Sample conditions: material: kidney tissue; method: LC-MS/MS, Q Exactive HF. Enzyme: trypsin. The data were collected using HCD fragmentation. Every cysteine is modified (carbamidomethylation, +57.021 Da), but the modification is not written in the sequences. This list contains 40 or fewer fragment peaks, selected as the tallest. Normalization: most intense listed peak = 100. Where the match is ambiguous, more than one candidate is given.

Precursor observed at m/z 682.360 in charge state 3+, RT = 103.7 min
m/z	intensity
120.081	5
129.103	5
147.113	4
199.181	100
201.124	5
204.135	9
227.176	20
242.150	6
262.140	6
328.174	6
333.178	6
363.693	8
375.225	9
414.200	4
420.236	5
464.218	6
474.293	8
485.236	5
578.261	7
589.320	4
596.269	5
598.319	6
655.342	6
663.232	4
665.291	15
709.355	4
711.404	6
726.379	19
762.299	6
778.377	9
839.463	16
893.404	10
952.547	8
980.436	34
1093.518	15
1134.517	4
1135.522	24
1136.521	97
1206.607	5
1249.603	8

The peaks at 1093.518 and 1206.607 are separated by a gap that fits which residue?
Here the gap is 113.089, a match for leucine or isoleucine (L/I) with its residue mass of 113.084.

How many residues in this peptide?
19 amino acid residues.

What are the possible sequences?
LQN[Deamidated]GLQALLISDLSNMEGK, secure, 98%

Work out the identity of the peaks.
m/z 147.113: y1
m/z 204.135: y2
m/z 333.178: y3
m/z 464.218: y4
m/z 578.261: y5
m/z 665.291: y6
m/z 778.377: y7
m/z 893.404: y8
m/z 980.436: y9
m/z 1093.518: y10
m/z 1206.607: y11
m/z 242.150: b2
m/z 414.200: b4
m/z 655.342: b6
m/z 726.379: b7
m/z 839.463: b8
m/z 952.547: b9
m/z 129.103: y1-H2O
m/z 709.355: b7-NH3

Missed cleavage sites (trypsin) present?
None were missed.

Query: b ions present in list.
b2, b4, b6, b7, b8 and b9.

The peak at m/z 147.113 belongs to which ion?
m/z 147.113 is y1: the last residue (K), charge 1+.

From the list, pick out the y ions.
y1, y2, y3, y4, y5, y6, y7, y8, y9, y10 and y11.